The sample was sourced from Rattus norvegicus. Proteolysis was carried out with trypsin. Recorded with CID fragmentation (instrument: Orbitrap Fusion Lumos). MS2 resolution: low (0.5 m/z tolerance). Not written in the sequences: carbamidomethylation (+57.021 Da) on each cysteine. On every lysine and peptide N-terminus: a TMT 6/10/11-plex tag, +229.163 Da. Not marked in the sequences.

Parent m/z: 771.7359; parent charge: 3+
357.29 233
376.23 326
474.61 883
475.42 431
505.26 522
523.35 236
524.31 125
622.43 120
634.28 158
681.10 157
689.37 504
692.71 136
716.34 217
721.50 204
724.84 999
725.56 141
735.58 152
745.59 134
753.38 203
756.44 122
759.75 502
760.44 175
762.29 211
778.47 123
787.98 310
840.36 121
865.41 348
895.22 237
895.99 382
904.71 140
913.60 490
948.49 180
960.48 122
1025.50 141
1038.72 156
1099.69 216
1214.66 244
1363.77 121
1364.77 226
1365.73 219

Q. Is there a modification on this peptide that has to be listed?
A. Nope.

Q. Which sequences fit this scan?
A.
* IGITEAVWDYASGSEEK - secure

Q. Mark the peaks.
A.
724.84: b11++
505.26: y2+
689.37: b10++
759.75: b12-H2O++
913.60: b7+
895.99: b15-H2O++
865.41: y6+
376.23: y1+
787.98: b13-H2O++
1214.66: b9+ or y9+
1099.69: b8+ or y8+
721.50: y4+
948.49: y15-H2O++
760.44: y5-H2O+
634.28: y3+
778.47: y5+
960.48: b16-H2O++
840.36: b14++

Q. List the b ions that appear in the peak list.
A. b7, b10, b11 and b14.